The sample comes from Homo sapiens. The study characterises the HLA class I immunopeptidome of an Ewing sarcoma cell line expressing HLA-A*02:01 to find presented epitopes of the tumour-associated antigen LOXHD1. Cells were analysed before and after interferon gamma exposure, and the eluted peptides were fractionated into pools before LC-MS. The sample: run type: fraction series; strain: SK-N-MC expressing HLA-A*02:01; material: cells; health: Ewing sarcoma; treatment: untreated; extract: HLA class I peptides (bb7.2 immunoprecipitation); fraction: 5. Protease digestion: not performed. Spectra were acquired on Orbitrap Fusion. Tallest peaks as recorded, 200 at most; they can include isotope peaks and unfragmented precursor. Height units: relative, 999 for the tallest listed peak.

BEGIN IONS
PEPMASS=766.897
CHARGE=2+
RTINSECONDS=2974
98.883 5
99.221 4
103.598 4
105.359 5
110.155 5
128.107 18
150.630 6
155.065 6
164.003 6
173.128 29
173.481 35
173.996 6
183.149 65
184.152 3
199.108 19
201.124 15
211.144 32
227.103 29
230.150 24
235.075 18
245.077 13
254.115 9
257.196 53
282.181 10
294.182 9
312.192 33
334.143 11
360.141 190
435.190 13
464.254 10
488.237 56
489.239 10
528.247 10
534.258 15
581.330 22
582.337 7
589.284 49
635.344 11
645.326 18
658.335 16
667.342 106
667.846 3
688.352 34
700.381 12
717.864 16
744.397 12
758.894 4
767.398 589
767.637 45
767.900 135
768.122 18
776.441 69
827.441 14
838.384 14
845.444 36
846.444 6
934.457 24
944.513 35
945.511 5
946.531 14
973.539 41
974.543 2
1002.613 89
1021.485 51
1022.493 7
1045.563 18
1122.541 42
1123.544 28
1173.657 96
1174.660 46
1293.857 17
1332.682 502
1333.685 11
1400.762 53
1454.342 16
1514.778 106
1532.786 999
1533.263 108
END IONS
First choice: VTPLTSM(ox)VVTKPED
Estimated confidence: confident, 99%
Mods: oxidation on M7
Calculated monoisotopic mass: 1531.7804 Da
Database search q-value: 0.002
Species: Homo sapiens
Measured neutral mass: 1531.779 Da
Residues the ladder does not order: V1-T2, P3-L4, M7-V8, P12-E13
Peak identities:
precursor	1532.786
y12	1332.682
y3	360.141
b11	1173.657
y4	488.237
y9	1021.485
y5	589.284
b11 isotope	1174.660
y10	1122.541
b8	845.444
b9	944.513
y6	688.352
internal-TPL	312.192
a2	173.128
y10 isotope	1123.544
y8	934.457
b6-H2O	581.330
b10	1045.563
internal-PLTSM(ox)V	645.326
b2	201.124
b8-H2O	827.441
internal-TSM(ox)V	435.190
y2-H2O	245.077
b13++	700.381
internal-SM(ox)V	334.143
y12 isotope	1333.685
y4 isotope	489.239
internal-TPL-H2O	294.182
y9 isotope	1022.493
b6-H2O isotope	582.337
b8 isotope	846.444
b9 isotope	945.511